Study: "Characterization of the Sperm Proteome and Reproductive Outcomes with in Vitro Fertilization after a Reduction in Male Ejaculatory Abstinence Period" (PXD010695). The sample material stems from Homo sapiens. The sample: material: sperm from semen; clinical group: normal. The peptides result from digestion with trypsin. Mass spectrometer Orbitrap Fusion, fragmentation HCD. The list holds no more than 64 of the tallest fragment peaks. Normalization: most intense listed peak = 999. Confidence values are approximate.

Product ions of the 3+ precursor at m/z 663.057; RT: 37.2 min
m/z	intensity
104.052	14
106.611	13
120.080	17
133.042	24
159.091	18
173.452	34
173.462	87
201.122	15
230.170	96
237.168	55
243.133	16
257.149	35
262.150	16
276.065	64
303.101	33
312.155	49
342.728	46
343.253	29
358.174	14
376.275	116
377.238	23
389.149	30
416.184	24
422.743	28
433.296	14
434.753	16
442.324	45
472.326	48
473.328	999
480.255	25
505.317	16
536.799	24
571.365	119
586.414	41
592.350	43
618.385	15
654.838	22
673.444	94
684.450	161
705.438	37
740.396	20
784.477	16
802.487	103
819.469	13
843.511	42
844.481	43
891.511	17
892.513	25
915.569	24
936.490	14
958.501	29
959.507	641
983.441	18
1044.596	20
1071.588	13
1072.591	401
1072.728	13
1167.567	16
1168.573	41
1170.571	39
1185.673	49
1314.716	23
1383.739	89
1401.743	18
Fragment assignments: 376.275: y1 | 473.328: y2 | 237.168: y2^2 | 586.414: y3 | 673.444: y4 | 802.487: y5 | 915.569: y6 | 343.253: b1 | 442.324: b2 | 571.365: b3 | 684.450: b4 | 844.481: b5 | 959.507: b6 | 1072.591: b7 | 1185.673: b8 | 1314.716: b9 | 1401.743: b10 | 784.477: y5-H2O | 1383.739: b10-H2O | 1044.596: a7 | 201.122: internal SI | 243.133: internal EL | 276.065: internal C[Carbamidomethyl]D | 389.149: internal LC[Carbamidomethyl]D | 133.042: imm C(cam) | 230.170: intact tag
Sequence: [TMT6plex]-LVELC[Carbamidomethyl]DLIESIPK[TMT6plex] [confident]
Chemical formula: C84[13C]8H157N17[15N]2O26S | Share of listed intensity explained: 77% | Cleavages seen: 12 of 12 | Protein: Coiled-coil domain-containing protein 38 (CCDC38, Q502W7) | Species: Homo sapiens | Measured neutral mass: 1986.149 Da | Order not shown by the fragments: none